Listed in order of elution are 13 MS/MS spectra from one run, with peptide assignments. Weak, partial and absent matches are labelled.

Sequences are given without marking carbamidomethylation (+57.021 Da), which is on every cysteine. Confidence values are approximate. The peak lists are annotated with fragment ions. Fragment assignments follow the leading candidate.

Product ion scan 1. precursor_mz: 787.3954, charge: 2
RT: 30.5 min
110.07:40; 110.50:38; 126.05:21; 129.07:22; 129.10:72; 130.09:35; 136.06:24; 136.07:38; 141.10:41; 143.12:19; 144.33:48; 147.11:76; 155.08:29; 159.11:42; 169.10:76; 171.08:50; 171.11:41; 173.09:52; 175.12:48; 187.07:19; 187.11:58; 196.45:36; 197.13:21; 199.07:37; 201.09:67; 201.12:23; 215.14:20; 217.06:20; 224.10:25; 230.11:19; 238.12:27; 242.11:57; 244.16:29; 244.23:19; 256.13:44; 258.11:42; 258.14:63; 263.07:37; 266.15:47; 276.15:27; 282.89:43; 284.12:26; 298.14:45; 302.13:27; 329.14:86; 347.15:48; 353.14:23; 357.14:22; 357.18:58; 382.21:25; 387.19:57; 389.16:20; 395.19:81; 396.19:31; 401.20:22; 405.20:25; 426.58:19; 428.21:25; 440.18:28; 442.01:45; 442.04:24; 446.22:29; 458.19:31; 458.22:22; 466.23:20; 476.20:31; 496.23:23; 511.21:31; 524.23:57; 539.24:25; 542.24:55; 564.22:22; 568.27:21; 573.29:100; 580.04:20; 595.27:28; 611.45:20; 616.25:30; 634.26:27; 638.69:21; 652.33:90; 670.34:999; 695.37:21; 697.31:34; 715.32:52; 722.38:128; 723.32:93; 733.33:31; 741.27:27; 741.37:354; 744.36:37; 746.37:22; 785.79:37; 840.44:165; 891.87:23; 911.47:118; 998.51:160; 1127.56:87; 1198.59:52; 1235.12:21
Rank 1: unknown
Neutral mass: 1572.776 Da

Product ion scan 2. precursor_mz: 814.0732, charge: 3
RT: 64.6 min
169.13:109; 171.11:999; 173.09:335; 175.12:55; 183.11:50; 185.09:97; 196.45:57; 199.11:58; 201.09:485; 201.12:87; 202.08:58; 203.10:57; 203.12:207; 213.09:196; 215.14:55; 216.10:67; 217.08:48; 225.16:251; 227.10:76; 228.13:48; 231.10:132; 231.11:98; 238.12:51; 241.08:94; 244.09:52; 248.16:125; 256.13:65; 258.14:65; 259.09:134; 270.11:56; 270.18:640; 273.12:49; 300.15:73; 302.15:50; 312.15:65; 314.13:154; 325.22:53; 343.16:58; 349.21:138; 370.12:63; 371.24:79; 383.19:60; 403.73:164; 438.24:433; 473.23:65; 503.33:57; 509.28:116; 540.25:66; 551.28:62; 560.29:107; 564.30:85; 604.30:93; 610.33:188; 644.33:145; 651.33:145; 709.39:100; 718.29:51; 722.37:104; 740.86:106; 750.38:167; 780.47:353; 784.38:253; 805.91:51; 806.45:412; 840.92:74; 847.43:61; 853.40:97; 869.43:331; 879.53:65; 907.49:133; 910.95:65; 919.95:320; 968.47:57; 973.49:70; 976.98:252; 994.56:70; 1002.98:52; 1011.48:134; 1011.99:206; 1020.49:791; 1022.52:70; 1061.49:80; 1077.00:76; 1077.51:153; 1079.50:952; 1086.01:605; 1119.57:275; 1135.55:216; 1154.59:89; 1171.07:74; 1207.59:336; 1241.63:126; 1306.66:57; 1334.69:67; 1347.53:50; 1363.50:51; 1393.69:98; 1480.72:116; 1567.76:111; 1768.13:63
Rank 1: unknown
Neutral mass: 2439.198 Da

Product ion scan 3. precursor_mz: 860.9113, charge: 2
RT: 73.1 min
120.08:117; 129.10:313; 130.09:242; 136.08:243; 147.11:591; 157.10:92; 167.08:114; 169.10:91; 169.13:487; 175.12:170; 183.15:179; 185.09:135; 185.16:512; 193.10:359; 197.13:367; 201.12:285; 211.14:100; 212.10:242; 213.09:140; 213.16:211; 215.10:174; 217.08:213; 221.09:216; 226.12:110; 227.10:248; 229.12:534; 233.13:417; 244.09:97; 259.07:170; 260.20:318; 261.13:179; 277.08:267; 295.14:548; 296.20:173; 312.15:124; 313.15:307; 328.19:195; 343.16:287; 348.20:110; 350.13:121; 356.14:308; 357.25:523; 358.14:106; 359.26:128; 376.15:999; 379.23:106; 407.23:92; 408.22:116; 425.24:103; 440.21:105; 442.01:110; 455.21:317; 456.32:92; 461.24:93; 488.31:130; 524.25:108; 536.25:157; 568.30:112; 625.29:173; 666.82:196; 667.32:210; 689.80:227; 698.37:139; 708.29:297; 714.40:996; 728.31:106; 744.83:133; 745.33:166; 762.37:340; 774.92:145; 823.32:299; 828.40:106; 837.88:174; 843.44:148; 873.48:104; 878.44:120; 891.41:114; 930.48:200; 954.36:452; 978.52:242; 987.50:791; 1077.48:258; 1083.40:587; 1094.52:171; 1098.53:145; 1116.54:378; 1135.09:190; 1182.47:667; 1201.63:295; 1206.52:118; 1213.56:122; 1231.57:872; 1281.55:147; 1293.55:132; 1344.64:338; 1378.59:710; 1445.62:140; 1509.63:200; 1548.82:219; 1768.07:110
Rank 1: no peptide assigned
Neutral mass: 1719.808 Da

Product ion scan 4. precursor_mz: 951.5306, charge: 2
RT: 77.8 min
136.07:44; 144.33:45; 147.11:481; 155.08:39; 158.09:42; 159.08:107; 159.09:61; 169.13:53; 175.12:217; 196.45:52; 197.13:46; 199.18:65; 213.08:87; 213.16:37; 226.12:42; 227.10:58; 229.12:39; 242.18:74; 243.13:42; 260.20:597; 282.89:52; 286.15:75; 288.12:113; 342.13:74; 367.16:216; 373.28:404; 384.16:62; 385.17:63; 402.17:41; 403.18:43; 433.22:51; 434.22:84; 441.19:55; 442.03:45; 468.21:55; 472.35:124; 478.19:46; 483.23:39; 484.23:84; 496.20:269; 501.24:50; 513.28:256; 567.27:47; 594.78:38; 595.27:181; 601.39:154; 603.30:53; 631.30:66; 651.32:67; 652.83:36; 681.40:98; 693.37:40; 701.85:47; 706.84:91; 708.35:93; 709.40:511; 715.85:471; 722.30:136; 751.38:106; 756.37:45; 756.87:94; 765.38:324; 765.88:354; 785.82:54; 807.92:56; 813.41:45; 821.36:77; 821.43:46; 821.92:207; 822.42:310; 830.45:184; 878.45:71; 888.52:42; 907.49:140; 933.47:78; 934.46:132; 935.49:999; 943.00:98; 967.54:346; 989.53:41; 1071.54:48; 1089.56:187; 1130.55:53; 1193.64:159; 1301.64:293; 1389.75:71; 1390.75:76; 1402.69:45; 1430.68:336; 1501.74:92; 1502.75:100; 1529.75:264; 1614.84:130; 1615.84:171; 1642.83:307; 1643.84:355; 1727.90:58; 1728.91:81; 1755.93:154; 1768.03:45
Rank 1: unassigned
Neutral mass: 1901.047 Da

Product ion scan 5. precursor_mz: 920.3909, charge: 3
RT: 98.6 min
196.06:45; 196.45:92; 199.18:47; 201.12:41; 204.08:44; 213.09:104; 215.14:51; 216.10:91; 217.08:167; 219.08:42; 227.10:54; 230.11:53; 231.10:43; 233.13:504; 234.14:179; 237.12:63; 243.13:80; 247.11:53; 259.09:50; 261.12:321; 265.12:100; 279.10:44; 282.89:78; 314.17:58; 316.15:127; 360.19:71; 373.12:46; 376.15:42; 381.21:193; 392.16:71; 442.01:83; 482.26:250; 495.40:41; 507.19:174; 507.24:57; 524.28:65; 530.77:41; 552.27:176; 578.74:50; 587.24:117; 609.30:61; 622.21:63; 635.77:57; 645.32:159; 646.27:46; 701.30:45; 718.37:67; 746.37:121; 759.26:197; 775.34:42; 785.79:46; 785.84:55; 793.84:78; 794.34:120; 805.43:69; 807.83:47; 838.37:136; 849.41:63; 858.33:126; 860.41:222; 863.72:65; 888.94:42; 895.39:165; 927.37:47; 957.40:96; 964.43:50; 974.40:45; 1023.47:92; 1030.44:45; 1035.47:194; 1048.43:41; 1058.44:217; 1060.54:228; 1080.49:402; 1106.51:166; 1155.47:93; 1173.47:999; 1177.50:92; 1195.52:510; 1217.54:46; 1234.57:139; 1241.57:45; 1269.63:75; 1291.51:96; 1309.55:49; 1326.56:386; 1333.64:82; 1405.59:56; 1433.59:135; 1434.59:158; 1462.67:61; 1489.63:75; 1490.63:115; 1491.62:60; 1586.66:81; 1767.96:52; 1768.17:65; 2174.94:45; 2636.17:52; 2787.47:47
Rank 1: no confident match
Neutral mass: 2758.151 Da

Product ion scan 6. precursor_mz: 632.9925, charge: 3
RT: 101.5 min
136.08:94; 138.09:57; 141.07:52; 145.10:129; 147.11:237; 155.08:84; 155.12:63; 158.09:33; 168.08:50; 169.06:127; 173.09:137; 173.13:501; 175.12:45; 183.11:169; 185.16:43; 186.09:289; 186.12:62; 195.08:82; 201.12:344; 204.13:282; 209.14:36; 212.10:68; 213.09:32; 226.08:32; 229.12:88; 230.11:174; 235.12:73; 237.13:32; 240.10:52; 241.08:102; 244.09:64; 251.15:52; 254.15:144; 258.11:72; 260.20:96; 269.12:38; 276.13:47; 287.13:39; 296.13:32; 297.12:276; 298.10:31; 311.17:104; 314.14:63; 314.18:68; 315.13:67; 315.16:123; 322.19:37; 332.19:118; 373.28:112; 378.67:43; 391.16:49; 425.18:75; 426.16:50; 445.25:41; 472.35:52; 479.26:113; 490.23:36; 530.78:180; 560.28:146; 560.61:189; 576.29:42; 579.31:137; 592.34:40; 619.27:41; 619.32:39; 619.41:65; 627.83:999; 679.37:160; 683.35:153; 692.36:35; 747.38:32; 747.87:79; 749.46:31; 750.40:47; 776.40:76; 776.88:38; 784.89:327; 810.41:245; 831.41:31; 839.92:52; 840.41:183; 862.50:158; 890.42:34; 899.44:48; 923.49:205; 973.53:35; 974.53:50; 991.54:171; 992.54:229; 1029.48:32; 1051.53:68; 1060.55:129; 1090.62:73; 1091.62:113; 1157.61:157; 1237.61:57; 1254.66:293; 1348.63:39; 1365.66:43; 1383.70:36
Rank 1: none found
Neutral mass: 1895.956 Da

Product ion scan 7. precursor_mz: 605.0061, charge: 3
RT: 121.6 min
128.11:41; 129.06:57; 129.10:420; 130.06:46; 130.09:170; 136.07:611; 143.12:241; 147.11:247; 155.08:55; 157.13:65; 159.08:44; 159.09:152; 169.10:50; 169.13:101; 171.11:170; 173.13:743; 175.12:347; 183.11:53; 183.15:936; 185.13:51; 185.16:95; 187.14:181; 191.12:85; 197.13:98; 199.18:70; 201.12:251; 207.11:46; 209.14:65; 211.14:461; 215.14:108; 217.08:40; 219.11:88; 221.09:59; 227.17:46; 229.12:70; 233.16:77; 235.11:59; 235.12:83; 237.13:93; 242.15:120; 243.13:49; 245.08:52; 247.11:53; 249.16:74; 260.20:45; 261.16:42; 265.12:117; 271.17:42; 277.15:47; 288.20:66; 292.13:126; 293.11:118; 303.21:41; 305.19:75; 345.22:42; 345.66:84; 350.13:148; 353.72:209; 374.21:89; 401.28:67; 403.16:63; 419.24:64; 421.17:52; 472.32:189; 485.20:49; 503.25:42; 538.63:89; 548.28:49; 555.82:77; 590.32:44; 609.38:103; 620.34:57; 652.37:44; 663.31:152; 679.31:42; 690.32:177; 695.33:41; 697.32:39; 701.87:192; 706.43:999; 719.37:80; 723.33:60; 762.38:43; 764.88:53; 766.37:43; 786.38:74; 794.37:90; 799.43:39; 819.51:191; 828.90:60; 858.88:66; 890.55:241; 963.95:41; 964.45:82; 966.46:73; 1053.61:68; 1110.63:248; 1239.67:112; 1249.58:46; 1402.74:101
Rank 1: not identified
Neutral mass: 1811.996 Da

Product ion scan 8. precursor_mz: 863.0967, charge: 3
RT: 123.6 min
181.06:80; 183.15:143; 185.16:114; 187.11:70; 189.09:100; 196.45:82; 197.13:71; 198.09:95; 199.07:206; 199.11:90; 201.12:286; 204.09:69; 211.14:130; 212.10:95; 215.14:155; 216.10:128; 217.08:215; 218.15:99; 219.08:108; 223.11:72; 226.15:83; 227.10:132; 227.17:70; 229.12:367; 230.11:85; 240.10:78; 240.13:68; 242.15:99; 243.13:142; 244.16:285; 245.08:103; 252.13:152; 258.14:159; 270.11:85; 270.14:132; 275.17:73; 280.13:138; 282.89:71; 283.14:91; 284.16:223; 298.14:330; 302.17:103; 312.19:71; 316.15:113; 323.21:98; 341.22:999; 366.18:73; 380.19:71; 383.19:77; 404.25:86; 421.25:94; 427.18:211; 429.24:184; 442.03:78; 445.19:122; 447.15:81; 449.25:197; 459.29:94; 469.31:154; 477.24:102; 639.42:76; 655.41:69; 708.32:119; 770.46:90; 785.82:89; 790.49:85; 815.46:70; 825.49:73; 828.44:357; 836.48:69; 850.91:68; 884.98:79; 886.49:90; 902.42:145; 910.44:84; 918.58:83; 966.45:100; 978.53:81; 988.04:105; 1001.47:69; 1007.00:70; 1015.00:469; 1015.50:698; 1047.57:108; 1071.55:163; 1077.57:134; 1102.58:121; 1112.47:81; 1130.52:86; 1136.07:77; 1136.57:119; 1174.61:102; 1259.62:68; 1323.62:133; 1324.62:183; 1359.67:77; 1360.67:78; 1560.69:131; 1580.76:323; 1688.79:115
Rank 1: unknown
Neutral mass: 2586.268 Da
Some peaks fit a peptide that may have been co-isolated: RPVPLNIKPIGEGQATSNTIDAASEANLEALQK (4+, m/z 862.21): y2 275.17, y4 459.29, b7 790.49, y7 815.46, y8 886.49, b8 918.58, y10 1102.58, y13 1359.67

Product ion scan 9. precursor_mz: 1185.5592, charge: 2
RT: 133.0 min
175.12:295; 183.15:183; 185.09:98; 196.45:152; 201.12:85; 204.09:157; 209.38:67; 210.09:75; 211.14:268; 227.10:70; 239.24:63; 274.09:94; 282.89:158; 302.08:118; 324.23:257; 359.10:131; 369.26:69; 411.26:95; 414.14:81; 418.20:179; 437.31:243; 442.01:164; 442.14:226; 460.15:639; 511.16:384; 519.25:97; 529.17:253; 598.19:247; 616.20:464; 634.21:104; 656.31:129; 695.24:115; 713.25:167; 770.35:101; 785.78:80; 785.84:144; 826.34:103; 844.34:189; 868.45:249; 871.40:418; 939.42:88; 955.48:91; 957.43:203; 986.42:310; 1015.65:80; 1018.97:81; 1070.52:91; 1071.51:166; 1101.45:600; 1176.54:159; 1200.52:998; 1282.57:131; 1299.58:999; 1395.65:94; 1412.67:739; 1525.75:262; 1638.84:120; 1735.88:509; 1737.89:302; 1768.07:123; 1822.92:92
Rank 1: none found
Neutral mass: 2369.104 Da

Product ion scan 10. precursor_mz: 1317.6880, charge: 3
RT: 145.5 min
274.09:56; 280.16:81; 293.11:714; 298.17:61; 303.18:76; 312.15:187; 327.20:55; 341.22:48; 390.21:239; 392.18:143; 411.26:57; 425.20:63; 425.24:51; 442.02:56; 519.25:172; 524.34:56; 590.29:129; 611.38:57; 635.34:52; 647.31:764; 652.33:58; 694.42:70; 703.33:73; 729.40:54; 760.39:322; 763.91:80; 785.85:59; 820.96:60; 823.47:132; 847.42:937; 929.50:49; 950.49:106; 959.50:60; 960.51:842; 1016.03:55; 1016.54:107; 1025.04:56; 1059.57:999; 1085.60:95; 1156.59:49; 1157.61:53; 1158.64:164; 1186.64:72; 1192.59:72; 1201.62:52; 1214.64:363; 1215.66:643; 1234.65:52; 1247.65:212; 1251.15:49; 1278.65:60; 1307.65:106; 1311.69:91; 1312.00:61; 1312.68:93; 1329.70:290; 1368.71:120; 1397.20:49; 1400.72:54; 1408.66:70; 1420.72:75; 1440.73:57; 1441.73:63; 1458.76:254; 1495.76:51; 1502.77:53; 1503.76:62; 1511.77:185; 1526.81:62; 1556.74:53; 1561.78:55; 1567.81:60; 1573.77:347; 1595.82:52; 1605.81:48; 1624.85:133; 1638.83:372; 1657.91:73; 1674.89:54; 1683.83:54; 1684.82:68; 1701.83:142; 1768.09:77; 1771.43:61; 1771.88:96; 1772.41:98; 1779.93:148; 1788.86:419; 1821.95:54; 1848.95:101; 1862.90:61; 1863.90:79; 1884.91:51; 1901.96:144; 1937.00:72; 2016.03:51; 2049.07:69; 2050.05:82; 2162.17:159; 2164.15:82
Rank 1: none found
Neutral mass: 3950.042 Da

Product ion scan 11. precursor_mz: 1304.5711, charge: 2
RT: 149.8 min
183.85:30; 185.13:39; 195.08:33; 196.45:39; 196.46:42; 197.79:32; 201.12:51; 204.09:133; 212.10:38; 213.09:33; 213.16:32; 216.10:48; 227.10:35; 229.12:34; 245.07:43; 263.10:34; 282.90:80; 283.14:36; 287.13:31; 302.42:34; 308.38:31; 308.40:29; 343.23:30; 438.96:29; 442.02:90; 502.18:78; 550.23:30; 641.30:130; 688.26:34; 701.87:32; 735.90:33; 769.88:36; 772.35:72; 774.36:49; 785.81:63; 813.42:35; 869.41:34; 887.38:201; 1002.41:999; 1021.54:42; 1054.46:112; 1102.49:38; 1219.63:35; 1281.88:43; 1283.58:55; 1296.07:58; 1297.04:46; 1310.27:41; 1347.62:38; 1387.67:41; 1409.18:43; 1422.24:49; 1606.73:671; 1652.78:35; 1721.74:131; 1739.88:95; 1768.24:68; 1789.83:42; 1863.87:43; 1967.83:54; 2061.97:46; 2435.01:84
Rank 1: no peptide assigned
Neutral mass: 2607.128 Da

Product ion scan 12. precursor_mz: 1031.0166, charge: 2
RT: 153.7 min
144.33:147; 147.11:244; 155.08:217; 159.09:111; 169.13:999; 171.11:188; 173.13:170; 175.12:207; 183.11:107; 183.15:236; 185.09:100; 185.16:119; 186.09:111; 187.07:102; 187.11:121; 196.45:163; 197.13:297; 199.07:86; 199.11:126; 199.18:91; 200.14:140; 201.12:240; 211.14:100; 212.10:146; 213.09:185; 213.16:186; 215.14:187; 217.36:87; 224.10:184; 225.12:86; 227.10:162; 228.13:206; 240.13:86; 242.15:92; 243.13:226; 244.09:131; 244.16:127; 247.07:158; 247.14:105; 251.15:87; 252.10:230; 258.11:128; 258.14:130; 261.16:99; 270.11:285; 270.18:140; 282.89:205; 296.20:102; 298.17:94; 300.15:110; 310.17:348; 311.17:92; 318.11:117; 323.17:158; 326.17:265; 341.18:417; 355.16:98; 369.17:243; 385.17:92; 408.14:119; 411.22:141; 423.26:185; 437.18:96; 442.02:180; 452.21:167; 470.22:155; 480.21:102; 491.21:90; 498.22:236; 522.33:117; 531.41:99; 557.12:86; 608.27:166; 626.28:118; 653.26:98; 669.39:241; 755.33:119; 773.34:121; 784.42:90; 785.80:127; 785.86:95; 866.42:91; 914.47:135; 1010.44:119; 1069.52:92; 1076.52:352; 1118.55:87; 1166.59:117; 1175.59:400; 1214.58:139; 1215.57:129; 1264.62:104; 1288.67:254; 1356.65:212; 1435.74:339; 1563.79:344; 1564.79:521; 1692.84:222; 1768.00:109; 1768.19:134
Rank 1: no peptide assigned
Neutral mass: 2060.019 Da

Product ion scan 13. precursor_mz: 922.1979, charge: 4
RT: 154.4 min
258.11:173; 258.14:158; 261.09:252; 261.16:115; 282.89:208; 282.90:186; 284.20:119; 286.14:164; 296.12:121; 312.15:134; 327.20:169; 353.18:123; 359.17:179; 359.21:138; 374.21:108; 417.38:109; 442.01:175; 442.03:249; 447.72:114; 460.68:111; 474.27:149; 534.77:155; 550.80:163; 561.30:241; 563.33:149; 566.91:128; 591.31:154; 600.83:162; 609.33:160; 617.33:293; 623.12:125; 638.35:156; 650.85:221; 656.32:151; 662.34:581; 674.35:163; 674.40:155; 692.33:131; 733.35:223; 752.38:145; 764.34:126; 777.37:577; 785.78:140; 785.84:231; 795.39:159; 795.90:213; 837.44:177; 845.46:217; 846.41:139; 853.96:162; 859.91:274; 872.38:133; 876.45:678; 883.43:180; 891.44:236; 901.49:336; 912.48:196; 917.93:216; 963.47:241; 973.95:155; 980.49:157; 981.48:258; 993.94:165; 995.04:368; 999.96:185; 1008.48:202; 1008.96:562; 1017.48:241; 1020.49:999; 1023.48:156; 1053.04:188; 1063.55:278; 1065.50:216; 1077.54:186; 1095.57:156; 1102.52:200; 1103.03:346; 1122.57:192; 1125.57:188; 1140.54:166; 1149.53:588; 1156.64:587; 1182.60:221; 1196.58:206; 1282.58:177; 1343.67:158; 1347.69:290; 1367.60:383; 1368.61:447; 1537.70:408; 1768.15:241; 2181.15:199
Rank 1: not identified
Neutral mass: 3684.762 Da

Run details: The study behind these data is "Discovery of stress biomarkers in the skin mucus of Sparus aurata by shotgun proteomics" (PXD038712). Material from Sparus aurata was analysed. Experimental condition: material: skin mucus; treatment: hypoxia. Digestion of the proteins employed trypsin. The mass spectrometer used for acquisition was Q Exactive.